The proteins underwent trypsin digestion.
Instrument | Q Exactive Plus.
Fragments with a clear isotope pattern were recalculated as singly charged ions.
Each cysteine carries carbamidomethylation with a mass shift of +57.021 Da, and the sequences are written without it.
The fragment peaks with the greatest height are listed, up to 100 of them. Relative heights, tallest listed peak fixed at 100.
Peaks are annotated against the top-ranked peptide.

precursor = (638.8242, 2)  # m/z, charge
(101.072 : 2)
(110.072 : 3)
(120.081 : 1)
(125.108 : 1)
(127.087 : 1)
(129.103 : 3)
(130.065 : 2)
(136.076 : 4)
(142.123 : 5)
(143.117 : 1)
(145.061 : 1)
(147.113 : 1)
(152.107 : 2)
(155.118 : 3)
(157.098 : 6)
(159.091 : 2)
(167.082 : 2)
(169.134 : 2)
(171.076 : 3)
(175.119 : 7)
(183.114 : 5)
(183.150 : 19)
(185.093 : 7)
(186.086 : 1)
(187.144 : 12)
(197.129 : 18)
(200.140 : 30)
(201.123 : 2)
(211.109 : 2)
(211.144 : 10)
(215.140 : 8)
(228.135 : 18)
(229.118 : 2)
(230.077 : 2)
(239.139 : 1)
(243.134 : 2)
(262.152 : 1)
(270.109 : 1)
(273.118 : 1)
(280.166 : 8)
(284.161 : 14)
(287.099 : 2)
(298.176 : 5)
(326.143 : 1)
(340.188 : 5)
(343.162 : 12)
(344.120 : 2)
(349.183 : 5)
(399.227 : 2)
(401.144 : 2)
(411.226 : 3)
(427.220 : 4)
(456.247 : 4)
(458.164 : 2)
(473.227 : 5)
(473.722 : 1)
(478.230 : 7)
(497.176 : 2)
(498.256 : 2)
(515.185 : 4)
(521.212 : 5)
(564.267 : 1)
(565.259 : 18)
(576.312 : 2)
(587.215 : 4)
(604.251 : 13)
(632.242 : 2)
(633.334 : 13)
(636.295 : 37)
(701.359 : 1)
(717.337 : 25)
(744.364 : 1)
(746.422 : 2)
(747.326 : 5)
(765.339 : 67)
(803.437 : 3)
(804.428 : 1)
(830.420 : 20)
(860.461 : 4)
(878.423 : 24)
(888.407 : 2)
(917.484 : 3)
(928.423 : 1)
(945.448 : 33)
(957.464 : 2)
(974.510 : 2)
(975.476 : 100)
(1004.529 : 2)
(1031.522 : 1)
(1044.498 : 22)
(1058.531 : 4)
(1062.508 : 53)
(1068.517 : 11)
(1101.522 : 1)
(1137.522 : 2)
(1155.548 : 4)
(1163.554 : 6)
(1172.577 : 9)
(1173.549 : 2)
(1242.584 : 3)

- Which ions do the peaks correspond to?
  - 175.119: y1
- 262.152: y2
- 349.183: y3
- 478.230: y4
- 565.259: y5
- 636.295: y6
- 765.339: y7
- 878.423: y8
- 975.476: y9
- 1062.508: y10
- 1163.554: y11
- 215.140: b2
- 399.227: b4
- 747.326: y7-H2O
- 957.464: y9-H2O
- 1044.498: y10-H2O
- 197.129: b2-H2O
- 284.161: b3-H2O
- 187.144: a2
- 157.098: int(SP-CO)
- 167.082: int(SP-H2O)
- 183.150: int(PI-CO)
- 185.093: int(SP)
- 211.144: int(PI)
- 243.134: int(IE)
- 280.166: int(SPI-H2O)
- 298.176: int(SPI)
- 340.188: int(PIE)
- 411.226: int(PIEA)
- 427.220: int(SPIE)
- 498.256: int(PIEAS)

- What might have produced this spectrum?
    LTSPIEASESSR [99%]

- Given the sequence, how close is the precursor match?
  The calculated m/z equals 638.8226; accordingly, the error equals +2.5 ppm.

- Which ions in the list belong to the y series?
  y1, y2, y3, y4, y5, y6, y7, y8, y9, y10 and y11.

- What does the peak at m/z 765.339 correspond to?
  The peak at m/z 765.339 is y7: the last 7 residues (EASESSR), charge 1+.

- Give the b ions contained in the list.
  b2 and b4.